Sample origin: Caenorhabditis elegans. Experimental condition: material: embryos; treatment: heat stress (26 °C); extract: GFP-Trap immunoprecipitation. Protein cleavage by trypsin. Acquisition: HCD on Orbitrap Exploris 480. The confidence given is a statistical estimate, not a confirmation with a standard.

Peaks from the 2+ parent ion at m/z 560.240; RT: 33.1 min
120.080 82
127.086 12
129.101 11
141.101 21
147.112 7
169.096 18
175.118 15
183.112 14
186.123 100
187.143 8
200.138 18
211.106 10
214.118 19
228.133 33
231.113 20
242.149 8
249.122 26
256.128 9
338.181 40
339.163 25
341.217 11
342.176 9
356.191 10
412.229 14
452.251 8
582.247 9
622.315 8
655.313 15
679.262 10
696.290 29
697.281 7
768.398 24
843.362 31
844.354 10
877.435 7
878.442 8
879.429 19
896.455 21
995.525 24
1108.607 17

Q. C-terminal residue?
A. Arginine (R)

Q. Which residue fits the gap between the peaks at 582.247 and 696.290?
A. For a gap of 114.043, the match is asparagine (N), with residue mass 114.043.

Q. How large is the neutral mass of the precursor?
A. 1118.465 Da; that is (m/z − 1.00728) times 2.

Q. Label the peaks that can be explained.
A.
120.080 imm. F
338.181 y2
843.362 y6
696.290 y5
249.122 a2
175.118 y1
679.262 y5-NH3
582.247 y4

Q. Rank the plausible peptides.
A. EFFNEDYR - 99%

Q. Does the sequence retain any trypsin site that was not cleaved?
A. No, none.

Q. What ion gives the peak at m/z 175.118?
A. Identity of m/z 175.118: y1 - the last residue (R), charge 1+.

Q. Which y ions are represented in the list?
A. y1, y2, y4, y5 and y6.

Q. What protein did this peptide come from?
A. Exonuclease mut-7 (mut-7, P34607), residues 55 to 62.